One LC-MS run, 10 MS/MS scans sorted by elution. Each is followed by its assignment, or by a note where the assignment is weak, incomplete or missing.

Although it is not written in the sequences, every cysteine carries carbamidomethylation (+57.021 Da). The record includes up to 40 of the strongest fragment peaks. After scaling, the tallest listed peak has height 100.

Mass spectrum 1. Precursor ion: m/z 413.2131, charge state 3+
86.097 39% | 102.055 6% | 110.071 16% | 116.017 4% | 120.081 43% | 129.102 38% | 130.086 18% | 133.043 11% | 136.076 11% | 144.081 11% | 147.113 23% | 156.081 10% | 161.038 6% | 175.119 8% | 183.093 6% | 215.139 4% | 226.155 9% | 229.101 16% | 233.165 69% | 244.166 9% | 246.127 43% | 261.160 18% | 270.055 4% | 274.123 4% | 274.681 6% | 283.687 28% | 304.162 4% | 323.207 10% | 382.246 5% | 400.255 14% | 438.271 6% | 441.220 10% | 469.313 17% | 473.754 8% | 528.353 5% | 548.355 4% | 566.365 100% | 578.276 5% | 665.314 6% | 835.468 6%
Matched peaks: 147.113: y1, 400.255: y4, 528.353: y5, 835.468: y8, 274.123: b2, 129.102: y1-H2O, 130.086: y1-NH3, 382.246: y4-H2O, 473.754: y9-H2O 2+, 133.043: a1, 246.127: a2, 86.097: Imm-L/I, 102.055: Imm-E, 136.076: Imm-Y
Sequence: CIEGSYKGPVK (confidence 0.98)
Formula: C54H88N14O17S
Bonds covered: 5 of 10
Protein: Attractin (ATRN, O75882)
Observed mass: 1236.617 Da

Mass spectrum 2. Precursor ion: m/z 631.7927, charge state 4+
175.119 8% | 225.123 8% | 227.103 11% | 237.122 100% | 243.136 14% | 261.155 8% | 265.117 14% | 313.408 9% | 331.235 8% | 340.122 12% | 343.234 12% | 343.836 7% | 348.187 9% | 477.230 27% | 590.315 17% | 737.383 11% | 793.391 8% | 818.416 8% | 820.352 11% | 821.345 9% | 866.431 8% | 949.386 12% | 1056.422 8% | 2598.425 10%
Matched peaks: 261.155: y2, 348.187: y3, 477.230: y4, 590.315: y5, 737.383: y6, 866.431: y7, 265.117: b2, 821.345: b14-NH3 2+, 237.122: a2, 225.123: IE-H2O internal, 227.103: PE internal, 243.136: IE internal, 340.122: SDH internal
Sequence: TYSDHPEKVNKDDEEFIESNK (confidence 0.90)
Formula: C108H162N28O42
Bonds covered: 7 of 20
Protein: Ceruloplasmin (CP, P00450)
Observed mass: 2523.142 Da

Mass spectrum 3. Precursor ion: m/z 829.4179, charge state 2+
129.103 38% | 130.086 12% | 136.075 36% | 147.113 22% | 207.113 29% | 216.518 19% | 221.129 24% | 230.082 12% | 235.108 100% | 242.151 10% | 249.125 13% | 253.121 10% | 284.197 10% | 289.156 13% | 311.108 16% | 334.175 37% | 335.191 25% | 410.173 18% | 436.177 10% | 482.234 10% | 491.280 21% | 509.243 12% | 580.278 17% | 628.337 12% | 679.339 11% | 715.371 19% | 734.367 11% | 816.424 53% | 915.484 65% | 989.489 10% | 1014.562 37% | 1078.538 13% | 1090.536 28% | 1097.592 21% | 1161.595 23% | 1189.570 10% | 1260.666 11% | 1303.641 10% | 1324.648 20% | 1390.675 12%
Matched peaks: 147.113: y1, 335.191: y3, 491.280: y5, 628.337: y6, 715.371: y7, 816.424: y8, 915.484: y9, 1014.562: y10, 1161.595: y11, 1324.648: y12, 235.108: b2, 334.175: b3, 129.103: y1-H2O, 130.086: y1-NH3, 1097.592: y11-CH4SO, 580.278: b5-CH4SO, 679.339: b6-CH4SO, 207.113: a2, 410.173: VYM(+15.99) internal, 509.243: VYM(+15.99)V internal, 136.075: Imm-Y
Sequence: YAVYM(+15.99)VVTSHGVSTK (confidence 0.99)
Formula: C74H116N18O23S
Bonds covered: 11 of 14
Protein: Integrin alpha-M (ITGAM, P11215)
Observed mass: 1656.821 Da

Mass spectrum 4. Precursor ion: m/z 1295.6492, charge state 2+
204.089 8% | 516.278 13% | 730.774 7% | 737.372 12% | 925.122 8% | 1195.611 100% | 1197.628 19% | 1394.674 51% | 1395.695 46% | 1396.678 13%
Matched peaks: 1195.611: b10, 1395.695: b12
Sequence: HNEEANKKLMEALEPPLEEQQI (confidence 0.60); else none of these (confidence 0.40)
Observed mass: 2589.284 Da

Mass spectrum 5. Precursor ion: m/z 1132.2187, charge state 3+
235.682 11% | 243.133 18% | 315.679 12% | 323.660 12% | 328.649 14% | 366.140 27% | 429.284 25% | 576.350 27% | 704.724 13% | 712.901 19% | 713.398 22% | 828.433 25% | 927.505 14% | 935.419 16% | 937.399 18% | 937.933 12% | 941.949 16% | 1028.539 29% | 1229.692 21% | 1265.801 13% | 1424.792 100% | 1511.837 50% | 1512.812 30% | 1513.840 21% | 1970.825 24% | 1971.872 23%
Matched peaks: 429.284: y4, 576.350: y5, 828.433: y7, 927.505: y8, 1028.539: y9, 1424.792: y13, 712.901: y13 2+, 243.133: b2, 935.419: b8, 713.398: y13 2+ 13C
Sequence: LESEETM(+15.99)VLEAHDAQGDVPVTVTVHDFPGKK (confidence 0.90)
Formula: C147H232N38O52S
Bonds covered: 8 of 30
Protein: Complement C3 (C3, P01024)
Observed mass: 3393.634 Da

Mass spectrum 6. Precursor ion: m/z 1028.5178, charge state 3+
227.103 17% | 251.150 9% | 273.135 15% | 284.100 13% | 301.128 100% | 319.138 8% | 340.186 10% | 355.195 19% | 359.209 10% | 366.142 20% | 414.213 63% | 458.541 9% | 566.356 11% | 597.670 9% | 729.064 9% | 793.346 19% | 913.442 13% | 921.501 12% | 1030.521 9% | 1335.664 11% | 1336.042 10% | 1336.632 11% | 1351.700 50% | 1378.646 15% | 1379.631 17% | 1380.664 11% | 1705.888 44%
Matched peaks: 913.442: y8, 1351.700: y12, 1705.888: y15, 1335.664: y23 2+, 301.128: b2, 414.213: b3, 793.346: b6, 1378.646: b11, 273.135: a2, 227.103: EP internal, 251.150: HL internal, 340.186: PEL internal, 355.195: PEK internal
Sequence: YHLYSEPQFNVPEKPELVTFNTAFGR (confidence 0.60); else none of these (confidence 0.40)
Observed mass: 3082.532 Da

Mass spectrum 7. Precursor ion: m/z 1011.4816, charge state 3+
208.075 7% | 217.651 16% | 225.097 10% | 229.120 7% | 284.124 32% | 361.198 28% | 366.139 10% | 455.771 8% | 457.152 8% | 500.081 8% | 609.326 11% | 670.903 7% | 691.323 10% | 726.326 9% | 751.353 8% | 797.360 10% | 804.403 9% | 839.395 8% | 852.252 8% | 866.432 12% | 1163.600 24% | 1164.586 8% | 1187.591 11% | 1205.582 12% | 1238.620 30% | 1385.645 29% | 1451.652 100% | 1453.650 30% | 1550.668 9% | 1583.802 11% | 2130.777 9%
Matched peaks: 361.198: y2, 691.323: y5, 804.403: y6, 1451.652: y12, 726.326: y12 2+, 1238.620: b11, 1385.645: b12, 229.120: DI internal
Sequence: RPLWESGPTVDM(+15.99)PVPSSFNDISQDWR (confidence 0.60); else none of these (confidence 0.40)
Observed mass: 3031.423 Da

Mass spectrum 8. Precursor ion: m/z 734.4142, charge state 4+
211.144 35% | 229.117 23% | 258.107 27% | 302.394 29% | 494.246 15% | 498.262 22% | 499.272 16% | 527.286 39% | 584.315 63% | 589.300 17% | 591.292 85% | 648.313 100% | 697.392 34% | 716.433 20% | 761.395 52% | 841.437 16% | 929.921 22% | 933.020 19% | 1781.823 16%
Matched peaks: 591.292: y5, 648.313: y6, 761.395: y7, 933.020: b16 2+, 584.315: y6-CH4SO, 527.286: y10-NH3 2+, 211.144: LP internal
Sequence: KIVGAMVQIITYRDYLPLVLGPTAM(+15.99)R (confidence 0.60); else none of these (confidence 0.40)
Observed mass: 2933.628 Da

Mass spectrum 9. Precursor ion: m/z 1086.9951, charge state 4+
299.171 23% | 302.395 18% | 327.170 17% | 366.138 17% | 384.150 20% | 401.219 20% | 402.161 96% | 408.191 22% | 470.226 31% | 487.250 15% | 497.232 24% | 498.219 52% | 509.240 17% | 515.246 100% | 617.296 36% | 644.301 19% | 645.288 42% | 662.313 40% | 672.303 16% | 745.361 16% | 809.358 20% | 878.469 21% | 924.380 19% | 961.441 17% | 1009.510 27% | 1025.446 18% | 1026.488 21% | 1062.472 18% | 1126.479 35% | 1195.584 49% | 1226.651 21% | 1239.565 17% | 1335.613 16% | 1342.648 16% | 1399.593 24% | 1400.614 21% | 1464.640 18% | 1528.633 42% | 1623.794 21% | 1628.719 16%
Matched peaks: 408.191: y4, 509.240: y5, 672.303: y6, 809.358: y7, 924.380: y8, 1025.446: y9, 1126.479: y10, 1239.565: y11, 1399.593: y12, 1528.633: y13, 402.161: b4, 515.246: b5, 662.313: b6, 745.361: y7-CH4SO, 961.441: y9-CH4SO, 1464.640: y13-CH4SO, 384.150: b4-H2O, 497.232: b5-H2O, 498.219: b5-NH3, 644.301: b6-H2O, 645.288: b6-NH3, 1026.488: b18-NH3 2+, 487.250: a5, 299.171: ANL internal
Sequence: DTANLFPQTSLTLHMWPDTEGTFNVECLTTDHYTGGM(+15.99)K (confidence 0.90)
Formula: C189H282N48O64S3
Bonds covered: 13 of 37
Protein: Ceruloplasmin (CP, P00450)
Observed mass: 4343.951 Da

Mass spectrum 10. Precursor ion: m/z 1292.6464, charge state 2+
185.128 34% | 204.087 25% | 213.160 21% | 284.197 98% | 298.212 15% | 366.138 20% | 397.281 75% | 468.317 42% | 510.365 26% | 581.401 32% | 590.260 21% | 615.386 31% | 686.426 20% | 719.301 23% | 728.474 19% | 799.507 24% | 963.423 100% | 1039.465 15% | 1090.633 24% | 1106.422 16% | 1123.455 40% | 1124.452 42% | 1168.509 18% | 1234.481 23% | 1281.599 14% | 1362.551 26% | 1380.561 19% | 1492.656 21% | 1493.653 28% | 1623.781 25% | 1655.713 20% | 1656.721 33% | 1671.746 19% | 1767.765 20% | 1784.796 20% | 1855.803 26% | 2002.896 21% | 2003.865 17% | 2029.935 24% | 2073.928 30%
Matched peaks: 1039.465: y9, 1168.509: y10, 1281.599: y11, 1671.746: y14, 2029.935: y18, 213.160: b2
Sequence: VLTQIGTSIQDFIEAEDDLSSFR (confidence 0.90)
Formula: C113H178N28O41
Bonds covered: 6 of 22
Protein: Periostin (POSTN, Q15063)
Observed mass: 2583.278 Da

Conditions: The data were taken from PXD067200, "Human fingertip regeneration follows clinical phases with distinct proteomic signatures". The sample derives from Homo sapiens. Conditions of this sample: material: wound fluid; clinical group: fingertip amputation wound; treatment: silicone finger cap. Digestion: trypsin. The instrument used was Q Exactive HF.